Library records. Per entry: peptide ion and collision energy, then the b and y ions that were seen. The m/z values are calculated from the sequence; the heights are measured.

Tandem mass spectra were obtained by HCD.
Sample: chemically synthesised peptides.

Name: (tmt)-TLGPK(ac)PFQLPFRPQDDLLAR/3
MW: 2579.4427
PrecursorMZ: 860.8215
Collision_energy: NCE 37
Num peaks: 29
175.119 709 y1
246.156 60 y2
331.218 699 b1
359.240 60 y3
384.744 170 b5++
433.271 40 b6++
444.302 470 b2
472.324 999 y4
501.323 400 b3
587.351 649 y5
627.376 30 b9++
664.359 80 y11++
702.378 40 y6
720.902 30 y12++
768.482 699 b5
827.488 50 b12++
906.991 150 y15++
927.489 280 y8
997.557 110 b15++
1012.603 90 b7
1040.571 110 y17++
1055.070 280 b16++
1069.081 110 y18++
1111.612 30 b17++
1125.623 110 y19++
1140.661 80 b8
1168.154 60 b18++
1203.673 70 b19++
1253.745 60 b9

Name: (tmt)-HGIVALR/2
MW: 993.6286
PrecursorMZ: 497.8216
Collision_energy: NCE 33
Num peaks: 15
175.119 999 y1
288.203 40 y2
318.705 340 b4++
354.224 310 b5++
359.240 60 y3
367.229 310 b1
410.766 10 b6++
424.251 150 b2
458.309 80 y4
537.335 400 b3
571.393 60 y5
628.414 589 y6
636.403 340 b4
707.440 559 b5
820.524 260 b6

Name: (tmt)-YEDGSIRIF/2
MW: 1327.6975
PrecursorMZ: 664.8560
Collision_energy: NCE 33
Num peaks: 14
166.086 70 y1
279.170 100 y2
393.234 210 b1
435.271 70 y3
522.276 170 b2
525.775 949 b7++
548.355 30 y4
582.317 220 b8++
637.303 969 b3
692.409 999 y6
781.357 390 b5
807.436 140 y7
894.441 150 b6
936.479 130 y8

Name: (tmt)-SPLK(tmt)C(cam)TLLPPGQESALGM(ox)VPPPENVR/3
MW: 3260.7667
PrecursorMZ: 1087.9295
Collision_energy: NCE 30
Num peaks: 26
175.119 26 y1
317.202 53 b1
404.719 53 y7++
573.341 79 b6++
614.326 26 y5
629.883 368 b7++
686.425 999 b8++
711.378 79 y6
734.952 53 b9++
808.431 683 y7
876.018 53 b12++
907.500 79 y8
940.539 53 b13++
945.973 579 y18++
984.055 79 b14++
1019.574 131 b15++
1054.535 53 y9
1076.116 79 b16++
1104.627 79 b17++
1111.556 131 y10
1178.144 79 b18++
1224.641 53 y11
1227.679 131 b19++
1258.759 131 b7
1371.843 552 b8
1890.938 53 y18

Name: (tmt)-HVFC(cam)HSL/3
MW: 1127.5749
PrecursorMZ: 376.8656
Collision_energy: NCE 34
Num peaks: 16
110.071 709 immonium H
132.102 110 y1
184.118 200 b1++
219.134 80 y2
233.652 20 b2++
307.187 20 b3++
356.193 110 y3
367.229 999 b1
387.202 30 b4++
455.731 20 b5++
466.298 310 b2
499.247 20 b6++
516.224 50 y4
613.366 170 b3
663.292 30 y5
773.397 110 b4

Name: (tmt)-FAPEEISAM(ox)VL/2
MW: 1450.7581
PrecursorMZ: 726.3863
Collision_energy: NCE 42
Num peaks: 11
132.102 20 y1
231.170 70 y2
377.239 270 b1
378.206 20 y3
448.276 709 b2
545.328 20 b3
674.371 559 b4
803.414 999 b5
916.498 100 b6
1003.530 80 b7
1074.567 40 b8

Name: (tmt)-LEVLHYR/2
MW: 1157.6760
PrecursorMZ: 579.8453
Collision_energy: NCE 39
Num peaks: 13
175.119 879 y1
338.182 150 y2
343.254 190 b1
411.258 270 b5++
472.297 549 b2
475.241 110 y3
492.789 50 b6++
571.365 709 b3
588.325 100 y4
684.449 999 b4
687.394 230 y5
816.436 210 y6
821.508 230 b5

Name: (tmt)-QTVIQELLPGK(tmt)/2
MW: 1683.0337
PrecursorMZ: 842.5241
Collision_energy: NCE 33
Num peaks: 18
358.229 150 b1
376.276 110 y1
433.297 30 y2
459.276 130 b2
530.350 999 y3
558.345 220 b3
643.434 170 y4
671.429 180 b4
756.518 80 y5
799.488 100 b5
885.561 60 y6
928.530 160 b6
1013.619 90 y7
1041.614 180 b7
1126.703 80 y8
1154.698 190 b8
1225.772 20 y9
1326.819 30 y10

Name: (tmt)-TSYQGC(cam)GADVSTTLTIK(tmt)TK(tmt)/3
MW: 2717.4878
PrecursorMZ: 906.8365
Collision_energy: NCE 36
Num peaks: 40
331.218 250 b1
376.276 539 y1
417.794 130 y3++
418.250 280 b2
474.336 150 y4++
477.323 509 y2
524.860 360 y5++
581.313 380 b3
581.402 170 y6++
631.926 170 y7++
682.450 150 y8++
709.372 699 b4
725.966 250 y9++
766.393 240 b5
775.500 400 y10++
833.014 80 y11++
834.581 609 y3
897.043 120 y13++
926.424 310 b6
947.665 360 y4
977.058 70 y14++
983.445 180 b7
1005.569 250 y15++
1048.713 709 y5
1054.483 250 b8
1069.598 100 y16++
1121.593 160 b17++
1151.130 50 y17++
1161.797 310 y6
1169.509 999 b9
1172.117 60 b18++
1194.646 110 y18++
1262.845 250 y7
1268.578 310 b10
1355.610 140 b11
1363.892 160 y8
1450.925 250 y9
1456.658 60 b12
1557.705 50 b13
1665.020 40 y11

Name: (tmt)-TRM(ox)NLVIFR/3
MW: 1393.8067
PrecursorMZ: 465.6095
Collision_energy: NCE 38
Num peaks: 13
175.119 719 y1
218.139 20 y3++
244.163 230 b2++
322.187 280 y2
331.218 80 b1
374.702 50 b4++
431.244 110 b5++
435.271 999 y3
480.779 160 b6++
534.340 609 y4
537.321 70 b7++
647.424 170 y5
761.467 190 y6